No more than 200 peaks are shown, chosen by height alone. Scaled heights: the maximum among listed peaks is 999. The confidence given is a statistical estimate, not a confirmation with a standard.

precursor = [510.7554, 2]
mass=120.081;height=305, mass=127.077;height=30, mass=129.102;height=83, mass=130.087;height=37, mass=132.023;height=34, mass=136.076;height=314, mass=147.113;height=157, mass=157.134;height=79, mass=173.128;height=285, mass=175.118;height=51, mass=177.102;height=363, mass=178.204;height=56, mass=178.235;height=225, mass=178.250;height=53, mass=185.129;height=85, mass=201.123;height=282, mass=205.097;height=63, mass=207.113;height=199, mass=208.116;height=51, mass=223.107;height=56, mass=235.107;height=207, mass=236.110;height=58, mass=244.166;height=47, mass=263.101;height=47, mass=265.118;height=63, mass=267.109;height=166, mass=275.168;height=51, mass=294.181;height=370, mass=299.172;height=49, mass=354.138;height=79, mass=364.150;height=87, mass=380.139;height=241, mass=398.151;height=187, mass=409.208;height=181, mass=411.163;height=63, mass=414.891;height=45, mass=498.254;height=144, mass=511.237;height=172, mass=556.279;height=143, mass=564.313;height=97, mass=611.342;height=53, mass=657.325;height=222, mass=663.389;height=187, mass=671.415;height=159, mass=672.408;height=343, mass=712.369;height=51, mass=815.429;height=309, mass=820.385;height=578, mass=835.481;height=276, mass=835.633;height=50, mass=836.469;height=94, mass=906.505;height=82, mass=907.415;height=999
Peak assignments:
ion	m/z
y1	147.113
y2	294.181
y3	409.208
y4	556.279
y5	657.325
y6	820.385
y7	907.415
b2	201.123
y1-H2O	129.102
y1-NH3	130.087
a2	173.128
int. FD-CO	235.107
int. FD	263.101
int. YT	265.118
int. TFD	364.150
immonium F	120.081
immonium Y	136.076
int. FD-CO M+1	236.110
First choice: ISYTFDFK [firm]
Mods: none; Chemical formula: C50H69N9O14; Error: -0.1 ppm; Share of listed intensity explained: 51%; Backbone bonds with an ion: 7 of 7; Organism: Trichoplusia ni; Neutral mass: 1019.496 Da; Order not fixed by the main ion series: none

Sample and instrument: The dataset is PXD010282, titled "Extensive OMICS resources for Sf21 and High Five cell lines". Organisms in this study: Spodoptera frugiperda and Trichoplusia ni. Recorded for this sample: strain: High Five; material: cells; extract: tryptic peptides, high pH reversed-phase prefractionated; method: MaxQuant Andromeda peak list, HCD FTMS. The proteins had been digested by trypsin. Note that fragments of known charge are reported as if singly charged.